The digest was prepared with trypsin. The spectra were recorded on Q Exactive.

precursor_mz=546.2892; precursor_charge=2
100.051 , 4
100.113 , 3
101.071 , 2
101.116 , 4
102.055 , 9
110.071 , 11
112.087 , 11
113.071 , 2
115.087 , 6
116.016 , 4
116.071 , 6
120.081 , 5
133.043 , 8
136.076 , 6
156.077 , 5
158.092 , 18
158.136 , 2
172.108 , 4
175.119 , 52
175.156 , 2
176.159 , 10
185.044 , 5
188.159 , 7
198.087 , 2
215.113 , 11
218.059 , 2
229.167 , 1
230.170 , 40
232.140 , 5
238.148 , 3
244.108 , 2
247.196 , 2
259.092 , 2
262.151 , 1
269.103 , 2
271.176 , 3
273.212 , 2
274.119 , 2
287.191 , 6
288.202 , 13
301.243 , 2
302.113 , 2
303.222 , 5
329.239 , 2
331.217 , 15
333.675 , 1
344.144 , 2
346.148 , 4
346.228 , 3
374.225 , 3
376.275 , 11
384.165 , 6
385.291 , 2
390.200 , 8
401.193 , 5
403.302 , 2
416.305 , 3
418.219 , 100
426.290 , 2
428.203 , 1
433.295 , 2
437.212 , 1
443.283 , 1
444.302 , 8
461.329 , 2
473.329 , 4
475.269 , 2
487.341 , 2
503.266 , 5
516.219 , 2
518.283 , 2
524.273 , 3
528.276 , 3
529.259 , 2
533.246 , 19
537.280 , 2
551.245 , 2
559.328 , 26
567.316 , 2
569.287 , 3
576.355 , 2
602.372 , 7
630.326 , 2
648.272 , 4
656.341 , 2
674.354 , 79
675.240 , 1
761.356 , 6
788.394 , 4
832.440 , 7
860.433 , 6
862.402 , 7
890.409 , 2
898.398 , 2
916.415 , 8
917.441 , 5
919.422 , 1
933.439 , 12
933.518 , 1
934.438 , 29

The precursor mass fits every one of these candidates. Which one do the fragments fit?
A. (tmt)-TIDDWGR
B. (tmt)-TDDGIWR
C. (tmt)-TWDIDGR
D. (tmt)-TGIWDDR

Answer: A ((tmt)-TIDDWGR). Matched b and y ions: 11 for A, 4 for B, 6 for C and 4 for D.

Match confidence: firm
Annotation: y3 = 418.219, b4 = 674.354, y1 = 175.119, tag ion = 230.170, b3 = 559.328, y4 = 533.246, y1-NH3 = 158.092, b1 = 331.217, y2-NH3 = 215.113, R-NH3 immonium = 112.087, b2 = 444.302, a5 = 832.440, y6 = 761.356, b5 = 860.433, y3-NH3 = 401.193, y2 = 232.140, a1 = 303.222, y5 = 648.272, a2 = 416.305, y4-NH3 = 516.219, prec-H2O++ = 537.280, b4-H2O = 656.341, internal DW-CO = 274.119, b2-H2O = 426.290, internal DW = 302.113, internal IDD = 344.144, internal WG = 244.108